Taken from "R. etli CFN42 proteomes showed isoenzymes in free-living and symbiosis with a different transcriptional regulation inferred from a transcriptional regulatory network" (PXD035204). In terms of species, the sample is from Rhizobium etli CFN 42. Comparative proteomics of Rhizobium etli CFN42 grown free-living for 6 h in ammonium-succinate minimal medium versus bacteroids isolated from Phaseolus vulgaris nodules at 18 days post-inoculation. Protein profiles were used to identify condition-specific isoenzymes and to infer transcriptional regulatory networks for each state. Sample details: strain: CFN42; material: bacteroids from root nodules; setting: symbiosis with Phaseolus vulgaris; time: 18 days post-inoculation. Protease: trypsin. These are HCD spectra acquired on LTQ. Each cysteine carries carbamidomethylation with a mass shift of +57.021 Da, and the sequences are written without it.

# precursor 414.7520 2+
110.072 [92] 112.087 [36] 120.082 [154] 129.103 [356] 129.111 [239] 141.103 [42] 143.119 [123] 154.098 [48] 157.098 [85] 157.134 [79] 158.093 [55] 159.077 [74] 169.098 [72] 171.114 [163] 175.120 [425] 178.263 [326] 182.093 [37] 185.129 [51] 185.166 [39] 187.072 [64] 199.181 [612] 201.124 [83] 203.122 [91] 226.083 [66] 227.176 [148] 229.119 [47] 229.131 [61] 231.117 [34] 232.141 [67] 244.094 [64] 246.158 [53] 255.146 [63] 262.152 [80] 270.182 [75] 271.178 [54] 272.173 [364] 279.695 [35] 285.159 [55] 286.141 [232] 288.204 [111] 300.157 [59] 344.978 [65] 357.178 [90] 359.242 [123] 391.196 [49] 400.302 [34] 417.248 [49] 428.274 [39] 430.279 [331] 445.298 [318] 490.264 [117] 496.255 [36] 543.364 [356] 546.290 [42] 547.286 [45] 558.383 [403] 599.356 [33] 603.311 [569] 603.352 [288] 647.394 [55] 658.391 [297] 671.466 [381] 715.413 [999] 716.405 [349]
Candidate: IGDLAIAR
Probability correct: 0.99
Mods: none
Formula: C36H65N11O11
Calculated monoisotopic mass: 827.4865 Da
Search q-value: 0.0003
From protein: Molybdopterin synthase catalytic subunit (moaE, Q2KA57)
Species: Rhizobium etli
Residues whose order the peaks leave open: none
Annotated peaks: 175.120: y1, 246.158: y2, 359.242: y3, 430.279: y4, 543.364: y5, 658.391: y6, 715.413: y7, 171.114: b2, 286.141: b3, 158.093: y1-NH3, 229.131: y2-NH3, 143.119: a2, 300.157: internal-DLA, 357.178: internal-GDLA, 112.087: imm. R-NH3